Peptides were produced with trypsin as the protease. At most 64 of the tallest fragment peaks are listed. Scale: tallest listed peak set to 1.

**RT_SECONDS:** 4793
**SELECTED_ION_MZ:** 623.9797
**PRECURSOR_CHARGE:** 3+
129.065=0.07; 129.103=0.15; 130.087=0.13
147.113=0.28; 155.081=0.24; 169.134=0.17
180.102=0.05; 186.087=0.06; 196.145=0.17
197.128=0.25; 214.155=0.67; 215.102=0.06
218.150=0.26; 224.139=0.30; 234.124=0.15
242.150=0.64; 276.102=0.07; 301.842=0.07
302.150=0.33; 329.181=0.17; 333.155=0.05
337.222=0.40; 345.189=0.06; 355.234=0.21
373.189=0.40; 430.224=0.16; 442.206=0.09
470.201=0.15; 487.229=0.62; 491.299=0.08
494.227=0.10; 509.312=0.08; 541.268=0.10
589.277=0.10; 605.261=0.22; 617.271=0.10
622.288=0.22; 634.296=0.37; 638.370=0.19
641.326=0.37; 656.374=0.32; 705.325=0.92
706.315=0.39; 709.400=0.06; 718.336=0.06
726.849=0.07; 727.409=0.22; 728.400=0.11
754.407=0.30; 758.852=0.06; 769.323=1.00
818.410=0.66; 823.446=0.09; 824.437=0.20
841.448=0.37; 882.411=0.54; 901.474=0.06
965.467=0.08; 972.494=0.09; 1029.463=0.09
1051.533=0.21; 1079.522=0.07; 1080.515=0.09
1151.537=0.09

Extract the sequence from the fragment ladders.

The precursor at m/z 623.9797 with charge 3+ has a neutral mass of 1868.917 Da.

y series from the C-terminal end, starting value H2O + H+ (19.018):
y1 147.113: +128.095 = K
y2 218.150: +71.037 = A
y4 494.227: +276.077 = a gap consistent with E + M(+15.99)
y5 622.288: +128.061 = Q
y6 769.323: +147.035 = M(+15.99)
y7 882.411: +113.088 = L/I
y8 1029.463: +147.052 = F
Last y ion to MH+: 840.46 = a gap of unknown composition

Series: b; read from: N-terminus; start: a proton (1.007):
b2 242.150: +241.143 = a gap consistent with L/I + Q
b3 355.234: +113.084 = L/I
b5 509.312: +154.078 = a gap consistent with G + P
b6 656.374: +147.062 = F
b7 727.409: +71.035 = A
b8 841.448: +114.039 = N

Sequence with mass gaps: <gap 241.143>L<gap 154.078>FANFLM(+15.99)Q<gap 276.077>AK. Leu and Ile weigh the same, so both are written L.

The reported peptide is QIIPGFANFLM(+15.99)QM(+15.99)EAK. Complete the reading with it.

Gap 241.143 -> QI (241.143)
Gap 154.078 -> PG (154.074)
Gap 276.077 -> M(+15.99)E (276.078)
Calculated mass 1868.916 Da; observed 1868.917 Da.

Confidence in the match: 99%
Labelled peaks: 147.113 (y1), 218.150 (y2), 494.227 (y4), 622.288 (y5), 769.323 (y6), 882.411 (y7), 1029.463 (y8), 242.150 (b2), 355.234 (b3), 509.312 (b5), 656.374 (b6), 727.409 (b7), 841.448 (b8), 129.103 (y1-H2O), 130.087 (y1-NH3), 329.181 (y3-H2O), 605.261 (y5-NH3), 705.325 (y6-CH4SO), 818.410 (y7-CH4SO), 1079.522 (y9-CH4SO), 224.139 (b2-H2O), 337.222 (b3-H2O), 491.299 (b5-H2O), 638.370 (b6-H2O), 709.400 (b7-H2O), 823.446 (b8-H2O), 824.437 (b8-NH3), 214.155 (a2), 155.081 (PG internal), 186.087 (AN internal), 276.102 (M(+15.99)Q internal), 302.150 (PGF internal), 333.155 (FAN internal), 373.189 (PGFA internal), 487.229 (PGFAN internal), 634.296 (PGFANF internal)